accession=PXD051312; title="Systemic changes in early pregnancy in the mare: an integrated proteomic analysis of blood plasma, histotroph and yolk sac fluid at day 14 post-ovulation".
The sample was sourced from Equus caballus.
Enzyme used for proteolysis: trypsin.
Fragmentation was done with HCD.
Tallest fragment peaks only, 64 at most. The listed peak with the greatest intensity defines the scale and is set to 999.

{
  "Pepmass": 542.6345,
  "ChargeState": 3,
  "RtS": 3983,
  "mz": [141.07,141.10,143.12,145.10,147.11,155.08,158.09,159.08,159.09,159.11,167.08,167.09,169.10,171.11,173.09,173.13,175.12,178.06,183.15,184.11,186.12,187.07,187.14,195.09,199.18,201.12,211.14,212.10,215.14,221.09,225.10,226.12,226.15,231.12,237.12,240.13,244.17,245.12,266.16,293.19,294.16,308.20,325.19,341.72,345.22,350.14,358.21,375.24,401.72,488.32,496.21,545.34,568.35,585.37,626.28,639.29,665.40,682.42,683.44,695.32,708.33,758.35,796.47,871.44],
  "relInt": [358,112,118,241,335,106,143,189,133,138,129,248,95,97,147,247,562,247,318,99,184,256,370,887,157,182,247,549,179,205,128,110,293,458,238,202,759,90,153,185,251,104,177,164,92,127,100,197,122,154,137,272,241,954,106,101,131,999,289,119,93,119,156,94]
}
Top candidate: GHVKNFFNPPIISR 0.99
Elemental formula: C76H116N22O18
Calculated monoisotopic mass: 1624.8838 Da
Error: -1.3 ppm
Explained intensity: 38%
Bond coverage: 8 of 13
From protein: Coagulation factor V (F5, F7DZ01)
Protein positions: 2228-2241
Protein's organism: Equus caballus
Fragment ions: {"y_1": 175.12, "y_3": 375.24, "y_4": 488.32, "y_5": 585.37, "y_5++": 293.19, "y_6": 682.42, "y_6++": 341.72, "y_7": 796.47, "b_2": 195.09, "b_3": 294.16, "y_1-NH3": 158.09, "y_2-NH3": 245.12, "y_3-NH3": 358.21, "y_5-NH3": 568.35, "y_6-NH3": 665.40, "a_2": 167.09, "a_3": 266.16, "int. PPI": 308.20}